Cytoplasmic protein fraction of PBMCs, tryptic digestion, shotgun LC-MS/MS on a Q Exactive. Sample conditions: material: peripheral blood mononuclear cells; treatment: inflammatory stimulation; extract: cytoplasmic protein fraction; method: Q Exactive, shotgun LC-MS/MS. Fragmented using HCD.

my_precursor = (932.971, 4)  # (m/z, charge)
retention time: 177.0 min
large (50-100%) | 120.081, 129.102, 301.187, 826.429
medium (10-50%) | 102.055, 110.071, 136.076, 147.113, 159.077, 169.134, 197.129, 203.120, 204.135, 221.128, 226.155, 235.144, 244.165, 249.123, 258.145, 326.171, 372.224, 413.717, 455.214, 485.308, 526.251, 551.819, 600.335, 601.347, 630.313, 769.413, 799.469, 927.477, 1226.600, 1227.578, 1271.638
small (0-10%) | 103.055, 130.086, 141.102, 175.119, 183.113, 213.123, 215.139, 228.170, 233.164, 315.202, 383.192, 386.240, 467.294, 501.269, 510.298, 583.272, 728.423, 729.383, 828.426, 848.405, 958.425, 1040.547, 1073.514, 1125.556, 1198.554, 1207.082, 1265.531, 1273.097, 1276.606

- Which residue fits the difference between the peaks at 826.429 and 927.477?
  Gap of 101.048 observed, consistent with residue mass 101.048 for threonine (T).

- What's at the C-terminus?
  G, that is, glycine.

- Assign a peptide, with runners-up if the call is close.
  TGVKVDKATFMVGSYGPRPEEYEFLTPVEEAPKG [99%]

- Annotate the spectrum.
  imm. E	102.055
imm. F	120.081
imm. Y	136.076
b2	159.077
int PV-CO	169.134
int PV	197.129
y2	204.135
int LT	215.139
int TF-CO	221.128
int PK	226.155
int VK	228.170
int TF	249.123
b3	258.145
y3	301.187
int PVE	326.171
y4	372.224
b4	386.240
y8^2+	413.717
int PVEE	455.214
b5-H2O	467.294
b5	485.308
y5	501.269
int PVEEA	526.251
b6	600.335
y6	630.313
b7	728.423
y7	729.383
b8	799.469
y8	826.429
y9	927.477
y10	1040.547
b21^2+	1125.556
b22^2+	1207.082
y22^2+	1226.600
b23^2+	1271.638

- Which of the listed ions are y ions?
  y2, y3, y4, y5, y6, y7, y8, y9, y10 and y22.

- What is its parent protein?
  Rho GDP-dissociation inhibitor 2 (ARHGDIB, P52566), residues 132 to 165.

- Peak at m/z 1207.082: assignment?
  Peak m/z 1207.082 -> b22^2+: the first 22 residues (TGVKVDKATFMVGSYGPRPEEY), charge 2+.